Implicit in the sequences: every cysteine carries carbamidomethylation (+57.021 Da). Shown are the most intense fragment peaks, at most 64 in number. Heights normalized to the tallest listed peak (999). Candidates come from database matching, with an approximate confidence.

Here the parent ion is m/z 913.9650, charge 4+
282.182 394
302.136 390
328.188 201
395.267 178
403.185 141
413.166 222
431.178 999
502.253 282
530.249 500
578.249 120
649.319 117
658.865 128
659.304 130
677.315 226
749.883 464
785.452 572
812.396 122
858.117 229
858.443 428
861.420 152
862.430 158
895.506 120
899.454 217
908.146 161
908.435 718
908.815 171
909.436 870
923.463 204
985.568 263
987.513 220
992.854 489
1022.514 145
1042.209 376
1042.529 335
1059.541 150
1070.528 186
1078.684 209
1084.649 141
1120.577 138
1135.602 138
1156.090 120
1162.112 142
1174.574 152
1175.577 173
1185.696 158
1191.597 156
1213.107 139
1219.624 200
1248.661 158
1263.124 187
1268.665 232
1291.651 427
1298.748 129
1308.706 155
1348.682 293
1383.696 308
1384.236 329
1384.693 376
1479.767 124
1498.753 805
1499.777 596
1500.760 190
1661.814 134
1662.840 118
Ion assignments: internal-PIA (282.182), b3 (302.136), internal-VEV (328.188), internal-PIAL (395.267), a4 (403.185), b4-H2O (413.166), b4 (431.178), a5 (502.253), b5 (530.249), a6 (649.319), b6-H2O (659.304), b6 (677.315), y13++ (749.883), y24+++ (861.420), b20-H2O++ (987.513), y28+++ (992.854), y9-NH3 (1042.529), y9 (1059.541), y19++ (1070.528), y10 (1174.574), y10 13C (1175.577), y23++ (1263.124), y24++ (1291.651), y26++ (1383.696), y28-H2O++ (1479.767), y13 (1498.753), y14 (1661.814)
Peptide call: SDVEVFPIALGTNAVGGHNLYPNLDEEQGKDVVR
ID confidence: 90%
Next best: none in contention
PTMs: none; Calculated mass: 3651.8169 Da; Explained intensity: 47%; Bonds covered: 12 of 33; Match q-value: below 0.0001; Neutral mass: 3651.831 Da; Stretches of unproven order: S1-V3, P7-I8, A9-L10, T12-V15, G16-L20, P22-L24, E26-R34

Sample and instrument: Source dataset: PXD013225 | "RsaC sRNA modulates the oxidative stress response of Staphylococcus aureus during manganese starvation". Species: Staphylococcus aureus. Recorded for this sample: material: cytoplasmic proteins; method: label-free nanoLC-MS/MS. The peptides come from proteins digested with trypsin.